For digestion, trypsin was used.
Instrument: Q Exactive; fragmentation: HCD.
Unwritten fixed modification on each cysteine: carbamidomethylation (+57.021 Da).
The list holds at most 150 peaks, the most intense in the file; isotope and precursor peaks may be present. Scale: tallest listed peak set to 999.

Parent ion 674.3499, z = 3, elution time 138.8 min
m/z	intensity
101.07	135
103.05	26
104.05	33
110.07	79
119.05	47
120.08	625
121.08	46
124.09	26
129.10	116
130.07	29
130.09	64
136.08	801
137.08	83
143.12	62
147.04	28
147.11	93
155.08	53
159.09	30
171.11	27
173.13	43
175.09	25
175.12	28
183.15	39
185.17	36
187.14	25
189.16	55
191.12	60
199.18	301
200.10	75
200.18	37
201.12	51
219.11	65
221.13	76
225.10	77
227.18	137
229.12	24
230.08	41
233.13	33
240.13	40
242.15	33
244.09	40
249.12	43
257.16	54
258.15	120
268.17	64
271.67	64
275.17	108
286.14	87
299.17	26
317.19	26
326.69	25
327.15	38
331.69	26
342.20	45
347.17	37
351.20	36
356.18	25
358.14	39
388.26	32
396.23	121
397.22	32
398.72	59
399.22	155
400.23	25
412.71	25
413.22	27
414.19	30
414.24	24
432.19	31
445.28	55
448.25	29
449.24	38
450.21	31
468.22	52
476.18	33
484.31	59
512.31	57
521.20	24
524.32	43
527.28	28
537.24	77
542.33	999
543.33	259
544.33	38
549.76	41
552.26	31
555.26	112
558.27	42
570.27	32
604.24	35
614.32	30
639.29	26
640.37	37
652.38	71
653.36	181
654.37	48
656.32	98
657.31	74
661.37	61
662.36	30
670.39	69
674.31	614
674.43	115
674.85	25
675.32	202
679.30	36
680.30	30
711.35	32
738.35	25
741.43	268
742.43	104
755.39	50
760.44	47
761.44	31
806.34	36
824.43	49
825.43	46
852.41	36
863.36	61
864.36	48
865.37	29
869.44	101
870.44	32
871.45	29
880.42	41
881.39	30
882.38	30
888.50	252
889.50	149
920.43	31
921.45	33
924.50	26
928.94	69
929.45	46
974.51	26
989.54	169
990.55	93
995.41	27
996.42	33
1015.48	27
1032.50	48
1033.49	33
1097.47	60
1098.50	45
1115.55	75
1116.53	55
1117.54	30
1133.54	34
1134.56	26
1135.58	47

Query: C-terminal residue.
Lysine [K].

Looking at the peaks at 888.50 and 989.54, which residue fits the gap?
Here the gap is 101.04, a match for threonine (T) with its residue mass of 101.05.

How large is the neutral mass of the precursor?
From (m/z − 1.00728) × 3 we get 2020.028 Da.

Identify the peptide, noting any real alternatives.
#1 LLDGIQDNYTFAQPGIQK (prob. 99%)

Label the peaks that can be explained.
101.07  imm. Q
120.08  imm. F
121.08  imm. F M+1
129.10  y1-H2O
130.09  y1-NH3
136.08  imm. Y
137.08  imm. Y M+1
143.12  internal-GI-CO
147.11  y1
155.08  internal-PG
171.11  internal-GI
191.12  internal-FA-CO
199.18  a2
200.10  internal-AQ
200.18  a2 M+1
201.12  internal-LD-CO
219.11  internal-FA
221.13  internal-TF-CO
227.18  b2
229.12  internal-LD
230.08  internal-DN
242.15  internal-IQ
244.09  internal-QD
249.12  internal-TF
257.16  y2-H2O
258.15  y2-NH3
268.17  internal-PGI
271.67  y5++
275.17  y2
286.14  internal-LDG
299.17  internal-GIQ
342.20  b3
347.17  internal-FAQ
358.14  internal-QDN
388.26  y3
396.23  internal-QPGI
399.22  b4
400.23  b4 M+1
445.28  y4
484.31  a5
512.31  b5
521.20  internal-QDNY
542.33  y5
543.33  y5 M+1
544.33  y5 M+2
640.37  b6
653.36  y6-NH3
654.37  y6-NH3 M+1
670.39  y6
741.43  y7
742.43  y7 M+1
755.39  b7
852.41  b8-NH3
869.44  b8
870.44  b8 M+1
871.45  b8 M+2
888.50  y8
889.50  y8 M+1
989.54  y9
990.55  y9 M+1
1015.48  b9-NH3
1032.50  b9
1115.55  b10-H2O
1116.53  b10-NH3
1117.54  b10-NH3 M+1
1133.54  b10
1135.58  y10-NH3